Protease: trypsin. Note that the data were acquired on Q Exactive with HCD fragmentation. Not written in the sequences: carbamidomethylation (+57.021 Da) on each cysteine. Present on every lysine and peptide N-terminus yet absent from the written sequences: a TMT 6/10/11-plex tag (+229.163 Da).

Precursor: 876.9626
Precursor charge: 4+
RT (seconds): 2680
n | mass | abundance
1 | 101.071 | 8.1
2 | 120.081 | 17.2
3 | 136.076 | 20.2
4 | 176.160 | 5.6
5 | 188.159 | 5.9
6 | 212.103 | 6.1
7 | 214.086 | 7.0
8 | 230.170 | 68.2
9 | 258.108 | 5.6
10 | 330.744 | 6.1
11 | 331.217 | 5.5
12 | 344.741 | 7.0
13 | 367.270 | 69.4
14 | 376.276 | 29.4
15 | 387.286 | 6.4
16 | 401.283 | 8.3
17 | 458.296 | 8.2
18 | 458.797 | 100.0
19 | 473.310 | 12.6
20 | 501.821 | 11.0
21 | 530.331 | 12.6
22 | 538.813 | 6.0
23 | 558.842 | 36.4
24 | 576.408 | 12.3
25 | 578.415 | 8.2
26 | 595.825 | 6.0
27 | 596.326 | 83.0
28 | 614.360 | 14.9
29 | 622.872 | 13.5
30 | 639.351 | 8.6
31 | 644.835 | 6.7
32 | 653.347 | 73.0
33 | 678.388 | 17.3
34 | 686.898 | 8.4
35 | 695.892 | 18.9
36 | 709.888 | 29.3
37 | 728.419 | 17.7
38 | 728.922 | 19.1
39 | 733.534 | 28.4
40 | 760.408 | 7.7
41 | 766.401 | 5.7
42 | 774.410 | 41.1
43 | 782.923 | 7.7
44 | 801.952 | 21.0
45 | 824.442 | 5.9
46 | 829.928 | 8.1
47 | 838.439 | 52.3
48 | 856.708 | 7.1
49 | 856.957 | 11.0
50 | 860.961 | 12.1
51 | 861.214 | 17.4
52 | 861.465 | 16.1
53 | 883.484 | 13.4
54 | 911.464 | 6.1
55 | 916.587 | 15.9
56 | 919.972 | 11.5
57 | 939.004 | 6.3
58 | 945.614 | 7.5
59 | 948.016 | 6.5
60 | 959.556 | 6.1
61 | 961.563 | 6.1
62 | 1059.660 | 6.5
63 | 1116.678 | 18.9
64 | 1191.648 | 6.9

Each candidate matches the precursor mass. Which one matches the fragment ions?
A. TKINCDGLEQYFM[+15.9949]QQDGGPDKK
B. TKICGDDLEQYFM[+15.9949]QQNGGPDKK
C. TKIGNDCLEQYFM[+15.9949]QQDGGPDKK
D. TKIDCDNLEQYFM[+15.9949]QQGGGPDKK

The answer is D, TKIDCDNLEQYFM[+15.9949]QQGGGPDKK.

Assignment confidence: 0.99
Ions assigned: b4^2+ (458.797) | b6^2+ (596.326) | b7^2+ (653.347) | y2^2+ (367.270) | tag ion (230.170) | b10^2+ (838.439) | b9^2+ (774.410) | y7^2+ (558.842) | y1 (376.276) | b8^2+ (709.888) | y2 (733.534) | immonium Y (136.076) | y7 (1116.678) | precursor-CH4SO^4+ iso1 (861.214) | y9-NH3^2+ (678.388) | immonium F (120.081) | precursor-CH4SO^4+ iso2 (861.465) | b4 (916.587) | y8-NH3^2+ (614.360) | y8^2+ (622.872) | y6^2+ (530.331) | y4^2+ (473.310) | precursor-CH4SO^4+ (860.961) | b11^2+ (919.972) | y5^2+ (501.821) | y9^2+ (686.898) | b3^2+ (401.283) | immonium Q (101.071) | b10-NH3^2+ (829.928) | y4 (945.614) | b2^2+ (344.741) | b6 (1191.648) | b7-NH3^2+ (644.835) | y6 (1059.660) | int GGP (212.103) | b11-NH3^2+ (911.464) | b5^2+ (538.813) | int EQ (258.108) | b1 (331.217)